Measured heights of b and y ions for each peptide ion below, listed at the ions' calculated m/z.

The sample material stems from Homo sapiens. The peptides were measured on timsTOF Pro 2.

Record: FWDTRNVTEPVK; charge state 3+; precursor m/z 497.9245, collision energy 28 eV
334.155;248 <b2+>
343.234;354 <y3+>
410.690;460 <b6++>
472.277;438 <y4+>
522.296;394 <y9++>
550.230;259 <b4+>
573.324;537 <y5+>
579.809;405 <y10++>
672.849;1000 <y11++>
673.330;69 <b11++>
1020.490;230 <b8+>
1149.532;139 <b9+>
1158.611;113 <y10+>

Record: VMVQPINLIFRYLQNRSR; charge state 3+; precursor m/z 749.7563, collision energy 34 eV
231.116;547 <b2+>
458.243;410 <b4+>
546.805;417 <y8++>
555.296;197 <b5+>
620.339;67 <y9++>
660.354;617 <y5+>
676.881;343 <y10++>
733.423;357 <y11++>
782.423;303 <b7+>
790.444;273 <y12++>
858.487;327 <b14++>
895.507;1000 <b8+>
895.513;713 <y14++>
959.542;337 <y15++>
993.559;197 <b16++>
1009.076;527 <y16++>
1074.597;290 <y17++>

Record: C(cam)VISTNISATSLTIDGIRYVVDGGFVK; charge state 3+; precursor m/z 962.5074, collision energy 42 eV
260.106;554 <b2+>
373.190;77 <b3+>
393.250;531 <y3+>
460.222;346 <b4+>
507.293;423 <y5+>
561.270;261 <b5+>
655.367;685 <y12++>
675.313;215 <b6+>
788.397;554 <b7+>
820.456;569 <y8+>
876.488;1000 <y16++>
920.004;569 <y17++>
1049.563;608 <y20++>
1132.601;369 <b21++>
1163.126;461 <y22++>
1213.650;600 <y23++>
1257.166;562 <y24++>
1313.708;369 <y25++>

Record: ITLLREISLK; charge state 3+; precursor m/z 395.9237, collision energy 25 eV
260.197;156 <y2+>
429.774;500 <y7++>
486.316;573 <y8++>
536.840;1000 <y9++>
597.408;427 <b5+>
726.451;771 <b6+>
858.541;542 <y7+>
926.567;375 <b8+>

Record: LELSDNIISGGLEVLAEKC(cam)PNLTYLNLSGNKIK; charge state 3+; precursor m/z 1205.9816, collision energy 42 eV
443.250;85 <b4+>
646.388;785 <y6+>
785.404;938 <b7+>
867.964;700 <y15++>
873.515;608 <y8+>
985.520;539 <b9+>
996.533;916 <y17++>
1021.527;662 <b19++>
1042.542;446 <b10+>
1099.563;577 <b11+>
1183.617;662 <b22++>
1202.649;1000 <y21++>
1212.647;615 <b12+>
1234.141;577 <b23++>
1316.212;854 <y24++>
1359.728;815 <y25++>
1472.812;777 <y27++>
1529.834;523 <y28++>
1574.890;77 <y14+>
1687.405;69 <y31++>

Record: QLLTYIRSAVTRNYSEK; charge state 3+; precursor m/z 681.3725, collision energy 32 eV
242.150;645 <b2+>
355.234;832 <b3+>
526.251;404 <y4+>
655.844;603 <y11++>
758.933;657 <b13++>
793.918;645 <y13++>
844.442;801 <y14++>
897.442;404 <y7+>
900.984;1000 <y15++>
948.502;404 <b16++>
957.526;139 <y16++>
996.511;175 <y8+>